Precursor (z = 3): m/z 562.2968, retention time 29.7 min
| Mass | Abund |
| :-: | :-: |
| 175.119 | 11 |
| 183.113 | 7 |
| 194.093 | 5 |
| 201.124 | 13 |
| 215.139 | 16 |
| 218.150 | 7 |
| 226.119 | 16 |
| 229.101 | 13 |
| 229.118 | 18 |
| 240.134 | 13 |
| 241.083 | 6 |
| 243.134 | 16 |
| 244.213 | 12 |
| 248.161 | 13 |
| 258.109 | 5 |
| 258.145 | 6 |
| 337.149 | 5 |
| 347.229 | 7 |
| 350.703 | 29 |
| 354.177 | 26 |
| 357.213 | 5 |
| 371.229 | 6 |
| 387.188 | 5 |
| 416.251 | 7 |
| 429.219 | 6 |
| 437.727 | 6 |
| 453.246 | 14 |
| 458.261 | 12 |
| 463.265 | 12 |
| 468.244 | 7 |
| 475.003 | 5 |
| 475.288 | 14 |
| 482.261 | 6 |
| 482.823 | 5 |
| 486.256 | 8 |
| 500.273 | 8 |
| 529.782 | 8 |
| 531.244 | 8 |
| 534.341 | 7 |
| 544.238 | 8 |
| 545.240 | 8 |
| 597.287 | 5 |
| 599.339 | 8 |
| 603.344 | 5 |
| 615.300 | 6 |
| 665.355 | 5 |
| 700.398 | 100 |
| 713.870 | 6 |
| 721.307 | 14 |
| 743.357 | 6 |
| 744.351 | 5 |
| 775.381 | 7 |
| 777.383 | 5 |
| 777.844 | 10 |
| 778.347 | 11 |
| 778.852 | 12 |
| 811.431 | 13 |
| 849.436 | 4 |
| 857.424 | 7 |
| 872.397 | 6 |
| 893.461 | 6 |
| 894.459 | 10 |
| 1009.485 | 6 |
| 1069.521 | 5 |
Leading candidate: IEKEVEEQPQQVTK
Conf.: very strong
Mods: none
Molecular formula: C72H121N19O27
Calculated mass: 1683.8679 Da
Error: +0.4 ppm
Intensity explained: 62%
Bond coverage: 10 of 13
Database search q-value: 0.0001
From protein: Uncharacterized protein (EHI_085060, C4M1L6)
Species: Entamoeba histolytica
Precursor neutral mass: 1683.869 Da
Ion assignments: 700.398 (y6); 350.703 (y6²⁺); 354.177 (int. QPQ); 229.118 (int. EV); 215.139 (a2); 226.119 (int. QP); 243.134 (b2); 453.246 (int. PQQV); 475.288 (y4); 240.134 (int. EK-H2O); 811.431 (y7-NH3); 248.161 (y2); 201.124 (int. VT); 458.261 (y4-NH3); 500.273 (b4); 599.339 (b5); 486.256 (int. EKEV); 183.113 (int. VT-H2O); 347.229 (y3); 857.424 (b7); 482.261 (b4-H2O); 429.219 (b7²⁺); 258.145 (int. EK); 371.229 (b3); 603.344 (y5); 597.287 (b10-NH3²⁺); 387.188 (int. EKE); 1069.521 (y9-NH3); 258.109 (int. EQ); 357.213 (int. KEV)

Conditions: The sample was taken from Entamoeba histolytica HM-1:IMSS. Conditions of this sample: strain: HM-1:IMSS; material: trophozoites; genotype: HA-EhRacM overexpression; treatment: DSP crosslinking; medium: BIS medium; extract: anti-HA co-immunoprecipitation eluate. Proteins were digested with trypsin. Instrument used: Orbitrap Fusion Lumos.